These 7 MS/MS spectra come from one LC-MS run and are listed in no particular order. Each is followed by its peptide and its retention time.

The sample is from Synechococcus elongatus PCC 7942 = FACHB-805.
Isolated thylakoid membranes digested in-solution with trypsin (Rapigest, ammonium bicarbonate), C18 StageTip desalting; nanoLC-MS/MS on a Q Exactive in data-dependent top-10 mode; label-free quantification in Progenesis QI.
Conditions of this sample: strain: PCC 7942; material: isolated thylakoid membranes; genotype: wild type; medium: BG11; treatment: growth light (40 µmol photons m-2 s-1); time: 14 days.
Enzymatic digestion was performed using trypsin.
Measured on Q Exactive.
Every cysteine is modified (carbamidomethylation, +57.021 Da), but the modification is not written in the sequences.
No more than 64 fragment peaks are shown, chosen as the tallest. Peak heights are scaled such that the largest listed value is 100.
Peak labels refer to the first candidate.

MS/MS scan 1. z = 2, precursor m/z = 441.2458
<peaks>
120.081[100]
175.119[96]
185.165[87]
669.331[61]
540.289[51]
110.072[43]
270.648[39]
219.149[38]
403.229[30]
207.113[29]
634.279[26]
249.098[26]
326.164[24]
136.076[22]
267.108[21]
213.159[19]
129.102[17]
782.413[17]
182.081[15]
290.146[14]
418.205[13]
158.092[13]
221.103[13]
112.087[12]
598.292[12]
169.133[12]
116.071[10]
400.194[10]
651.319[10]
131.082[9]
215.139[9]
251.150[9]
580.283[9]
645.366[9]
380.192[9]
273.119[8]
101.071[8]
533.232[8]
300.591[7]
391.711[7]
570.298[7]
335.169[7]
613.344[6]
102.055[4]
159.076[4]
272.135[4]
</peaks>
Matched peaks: y(1) = 175.119, a(2) = 185.165, y(5) = 669.331, y(4) = 540.289, imm. H = 110.072, y(4)++ = 270.648, y(3) = 403.229, int. EH-H2O = 249.098, y(5)-H2O++ = 326.164, int. EH = 267.108, b(2) = 213.159, y(6) = 782.413, y(2) = 290.146, y(1)-NH3 = 158.092, imm. R-NH3 = 112.087, y(5)-H2O = 651.319, int. HL = 251.150, int. IEH = 380.192, y(2)-NH3 = 273.119, y(6)++ = 391.711, y(5)++ = 335.169, imm. E = 102.055, y(2)-H2O = 272.135
What it could be:
#1 VIEHLDR	0.99
Recorded at 22.9 min

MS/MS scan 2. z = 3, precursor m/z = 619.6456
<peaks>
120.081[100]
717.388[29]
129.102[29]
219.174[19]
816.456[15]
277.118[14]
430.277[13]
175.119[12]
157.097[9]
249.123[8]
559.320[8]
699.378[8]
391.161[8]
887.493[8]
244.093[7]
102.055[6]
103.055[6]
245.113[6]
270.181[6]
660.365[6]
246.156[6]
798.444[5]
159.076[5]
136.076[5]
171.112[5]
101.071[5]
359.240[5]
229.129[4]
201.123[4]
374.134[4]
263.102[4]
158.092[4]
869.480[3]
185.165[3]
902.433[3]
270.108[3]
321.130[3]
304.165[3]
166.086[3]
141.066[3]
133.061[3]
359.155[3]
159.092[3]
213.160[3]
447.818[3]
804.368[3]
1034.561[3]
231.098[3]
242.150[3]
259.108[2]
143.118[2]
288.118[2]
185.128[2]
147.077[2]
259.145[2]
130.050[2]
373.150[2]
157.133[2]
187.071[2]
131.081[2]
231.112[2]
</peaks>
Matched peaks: imm. F = 120.081, y(7) = 717.388, a(2) = 129.102, y(8) = 816.456, int. FE = 277.118, y(4) = 430.277, y(1) = 175.119, b(2) = 157.097, int. FE-CO = 249.123, y(5) = 559.320, y(7)-H2O = 699.378, int. FDQ = 391.161, y(9) = 887.493, int. DQ = 244.093, imm. E = 102.055, y(6) = 660.365, y(2) = 246.156, y(8)-H2O = 798.444, int. GT = 159.076, int. AV = 171.112, imm. Q = 101.071, y(3) = 359.240, y(2)-NH3 = 229.129, int. FD = 263.102, y(1)-NH3 = 158.092, y(9)-H2O = 869.480, int. GTE-H2O = 270.108, b(3) = 304.165, int. GT-H2O = 141.066, int. GTEA = 359.155, y(10) = 1034.561, int. TE = 231.098, int. FE-H2O = 259.108, int. AV-CO = 143.118, int. GTE = 288.118, int. AI = 185.128, int. AI-CO = 157.133, int. GT-CO = 131.081
What it could be:
#1 GVFEFDQFAVGTEAIAR	0.99
Recorded at 69.0 min

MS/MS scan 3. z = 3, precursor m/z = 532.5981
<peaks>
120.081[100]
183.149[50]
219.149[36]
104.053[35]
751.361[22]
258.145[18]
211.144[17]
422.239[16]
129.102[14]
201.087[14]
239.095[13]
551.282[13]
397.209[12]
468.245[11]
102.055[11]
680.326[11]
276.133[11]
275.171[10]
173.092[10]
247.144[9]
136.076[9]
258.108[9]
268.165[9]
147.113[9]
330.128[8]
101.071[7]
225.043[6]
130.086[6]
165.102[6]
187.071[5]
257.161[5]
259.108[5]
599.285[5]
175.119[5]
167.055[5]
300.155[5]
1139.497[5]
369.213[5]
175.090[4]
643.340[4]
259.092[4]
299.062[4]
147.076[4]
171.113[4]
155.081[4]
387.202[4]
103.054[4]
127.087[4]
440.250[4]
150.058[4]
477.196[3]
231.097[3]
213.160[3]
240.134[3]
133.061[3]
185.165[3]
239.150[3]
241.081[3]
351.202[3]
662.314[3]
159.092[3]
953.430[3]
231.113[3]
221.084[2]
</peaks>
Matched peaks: imm. F = 120.081, int. PI-CO = 183.149, a(2) = 219.149, imm. M = 104.053, y(6) = 751.361, y(2)-NH3 = 258.145, int. PI = 211.144, y(3) = 422.239, y(1)-H2O = 129.102, int. EA = 201.087, y(4) = 551.282, int. PIGE = 397.209, int. PIGEA = 468.245, imm. E = 102.055, y(5) = 680.326, int. FQ = 276.133, y(2) = 275.171, int. EA-CO = 173.092, b(2) = 247.144, int. GEA = 258.108, int. PIG = 268.165, y(1) = 147.113, int. AEE = 330.128, imm. Q = 101.071, y(1)-NH3 = 130.086, int. GE = 187.071, y(2)-H2O = 257.161, int. PIGEAM = 599.285, int. IGE = 300.155, y(10) = 1139.497, b(6) = 643.340, int. EE = 259.092, int. IG = 171.113, int. AEEF = 477.196, int. EE-CO = 231.097, int. EE-H2O = 241.081, y(5)-H2O = 662.314, y(8) = 953.430
What it could be:
#1 VFPIGEAMAEEFQK	0.99
Recorded at 64.0 min

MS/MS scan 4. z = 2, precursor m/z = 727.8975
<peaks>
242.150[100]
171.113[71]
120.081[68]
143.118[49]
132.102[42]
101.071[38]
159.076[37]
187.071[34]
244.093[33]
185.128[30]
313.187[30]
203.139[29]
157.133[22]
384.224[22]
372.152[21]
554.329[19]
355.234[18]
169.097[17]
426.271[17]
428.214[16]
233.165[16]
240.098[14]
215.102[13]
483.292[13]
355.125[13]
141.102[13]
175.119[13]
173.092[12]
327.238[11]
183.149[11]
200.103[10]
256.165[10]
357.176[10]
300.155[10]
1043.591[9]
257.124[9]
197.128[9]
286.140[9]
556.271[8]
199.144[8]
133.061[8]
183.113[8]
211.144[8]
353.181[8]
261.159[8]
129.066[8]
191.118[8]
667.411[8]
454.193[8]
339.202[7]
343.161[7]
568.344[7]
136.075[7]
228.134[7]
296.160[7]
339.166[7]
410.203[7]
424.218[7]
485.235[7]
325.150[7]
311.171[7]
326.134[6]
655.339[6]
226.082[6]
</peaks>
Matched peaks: b(3) = 242.150, b(2) = 171.113, a(2) = 143.118, y(1) = 132.102, imm. Q = 101.071, y(2)-H2O = 185.128, int. ALQ = 313.187, y(2) = 203.139, int. ALQA = 384.224, int. DQQ = 372.152, b(6) = 554.329, b(4) = 355.234, int. LQAL = 426.271, int. QALD = 428.214, b(5) = 483.292, a(4) = 327.238, int. LDQ = 357.176, y(3)-H2O = 300.155, int. VDA = 286.140, b(7) = 667.411, int. QVD = 343.161, int. LDQQ = 485.235, y(6)-H2O = 655.339
What it could be:
#1 AVALQALDQQVDAL	0.99
Recorded at 68.0 min

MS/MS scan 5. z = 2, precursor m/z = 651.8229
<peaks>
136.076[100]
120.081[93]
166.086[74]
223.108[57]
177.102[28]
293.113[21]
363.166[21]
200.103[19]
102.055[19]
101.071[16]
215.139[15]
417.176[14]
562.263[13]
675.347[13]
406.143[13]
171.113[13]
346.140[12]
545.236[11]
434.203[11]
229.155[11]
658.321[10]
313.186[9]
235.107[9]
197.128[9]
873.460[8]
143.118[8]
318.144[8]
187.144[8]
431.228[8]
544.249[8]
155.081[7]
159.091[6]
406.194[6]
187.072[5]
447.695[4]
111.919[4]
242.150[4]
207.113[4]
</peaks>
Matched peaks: imm. Y = 136.076, imm. F = 120.081, y(1) = 166.086, y(2) = 223.108, int. YE = 293.113, b(3) = 363.166, b(2) = 200.103, imm. E = 102.055, a(1) = 101.071, b(4)-NH3 = 417.176, b(5) = 562.263, b(6) = 675.347, int. LG = 171.113, b(3)-NH3 = 346.140, b(5)-NH3 = 545.236, b(4) = 434.203, b(6)-NH3 = 658.321, int. AQL = 313.186, int. AY = 235.107, int. LG-CO = 143.118, b(5)-H2O = 544.249, int. LYE = 406.194, int. QL = 242.150, int. AY-CO = 207.113
What it could be:
#1 QAYAQLYELGF	0.99
Recorded at 73.5 min

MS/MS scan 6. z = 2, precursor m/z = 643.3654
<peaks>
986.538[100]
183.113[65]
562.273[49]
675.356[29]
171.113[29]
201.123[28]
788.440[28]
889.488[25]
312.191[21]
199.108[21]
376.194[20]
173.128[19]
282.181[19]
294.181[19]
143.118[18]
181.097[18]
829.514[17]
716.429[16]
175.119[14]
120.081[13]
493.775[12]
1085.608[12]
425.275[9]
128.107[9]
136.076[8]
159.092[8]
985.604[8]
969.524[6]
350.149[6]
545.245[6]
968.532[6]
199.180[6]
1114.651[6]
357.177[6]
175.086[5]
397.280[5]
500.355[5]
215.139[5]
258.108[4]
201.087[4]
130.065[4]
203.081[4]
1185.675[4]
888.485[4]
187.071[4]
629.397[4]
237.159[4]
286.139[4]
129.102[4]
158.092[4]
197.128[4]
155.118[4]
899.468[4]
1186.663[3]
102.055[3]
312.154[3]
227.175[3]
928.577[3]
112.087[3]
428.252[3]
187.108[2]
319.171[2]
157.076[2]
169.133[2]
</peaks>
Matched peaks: y(9) = 986.538, b(2)-H2O = 183.113, y(5) = 562.273, y(6) = 675.356, int. PT-CO = 171.113, b(2) = 201.123, y(7) = 788.440, y(8) = 889.488, int. PTL = 312.191, int. PT = 199.108, y(4) = 376.194, a(2) = 173.128, b(3)-H2O = 282.181, int. PTL-H2O = 294.181, int. PT-H2O = 181.097, y(1) = 175.119, y(9)++ = 493.775, y(10) = 1085.608, int. PTLI = 425.275, imm. W = 159.092, y(5)-NH3 = 545.245, y(9)-H2O = 968.532, int. LI-CO = 199.180, int. TL = 215.139, y(1)-NH3 = 158.092, int. VP = 197.128, y(11) = 1186.663, int. LI = 227.175, imm. R-NH3 = 112.087, y(3) = 319.171, int. VP-CO = 169.133
What it could be:
#1 VTVPTLIWGGSR	0.99
Recorded at 58.9 min

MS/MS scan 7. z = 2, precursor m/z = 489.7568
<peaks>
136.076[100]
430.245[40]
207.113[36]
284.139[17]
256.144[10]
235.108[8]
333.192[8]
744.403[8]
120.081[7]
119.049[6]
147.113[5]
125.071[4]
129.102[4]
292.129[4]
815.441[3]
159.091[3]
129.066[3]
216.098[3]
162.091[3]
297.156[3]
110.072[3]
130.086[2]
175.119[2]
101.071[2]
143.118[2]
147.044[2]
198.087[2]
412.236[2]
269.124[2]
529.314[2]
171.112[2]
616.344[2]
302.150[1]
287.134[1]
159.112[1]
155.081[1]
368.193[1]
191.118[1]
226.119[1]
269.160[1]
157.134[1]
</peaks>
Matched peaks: imm. Y = 136.076, y(3) = 430.245, a(2) = 207.113, int. PW = 284.139, int. PW-CO = 256.144, b(2) = 235.108, y(2) = 333.192, y(7) = 744.403, y(1) = 147.113, y(1)-H2O = 129.102, b(3) = 292.129, y(8) = 815.441, imm. W = 159.091, int. AG = 129.066, int. GAS = 216.098, y(1)-NH3 = 130.086, int. AG-CO = 101.071, int. GAS-H2O = 198.087, y(3)-H2O = 412.236, y(4) = 529.314, y(5) = 616.344, int. AGAS = 287.134
What it could be:
#1 YAGASVPWK	0.99
Recorded at 39.5 min